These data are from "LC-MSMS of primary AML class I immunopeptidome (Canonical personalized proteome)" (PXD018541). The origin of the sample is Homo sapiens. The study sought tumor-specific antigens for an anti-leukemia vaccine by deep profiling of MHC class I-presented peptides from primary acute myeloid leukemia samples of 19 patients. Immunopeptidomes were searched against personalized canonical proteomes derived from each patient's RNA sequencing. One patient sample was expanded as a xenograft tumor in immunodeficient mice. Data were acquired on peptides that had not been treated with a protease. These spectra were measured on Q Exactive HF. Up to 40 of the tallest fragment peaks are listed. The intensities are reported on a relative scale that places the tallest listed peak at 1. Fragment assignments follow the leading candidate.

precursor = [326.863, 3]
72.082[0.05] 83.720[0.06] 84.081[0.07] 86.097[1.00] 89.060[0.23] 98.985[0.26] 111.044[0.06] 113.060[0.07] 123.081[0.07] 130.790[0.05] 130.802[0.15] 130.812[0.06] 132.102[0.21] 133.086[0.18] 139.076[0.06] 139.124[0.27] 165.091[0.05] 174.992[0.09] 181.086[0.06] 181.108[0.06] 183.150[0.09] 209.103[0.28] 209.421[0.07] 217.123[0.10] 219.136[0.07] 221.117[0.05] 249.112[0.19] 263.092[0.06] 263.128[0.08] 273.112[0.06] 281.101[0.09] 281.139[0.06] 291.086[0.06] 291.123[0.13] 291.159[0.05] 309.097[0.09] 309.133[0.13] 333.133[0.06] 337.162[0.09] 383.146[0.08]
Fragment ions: 86.097 L/I immonium; 209.103 b2; 132.102 y1; 337.162 b3; 84.081 K-NH3 immonium; 181.108 a2
Match: AHQKPITAL (90%)
Chemical formula: C44H75N13O12
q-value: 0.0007
Source protein: Sterol regulatory element-binding protein cleavage-activating protein (SCAP, Q12770)
Protein positions: 1077-1085
Taxon: Homo sapiens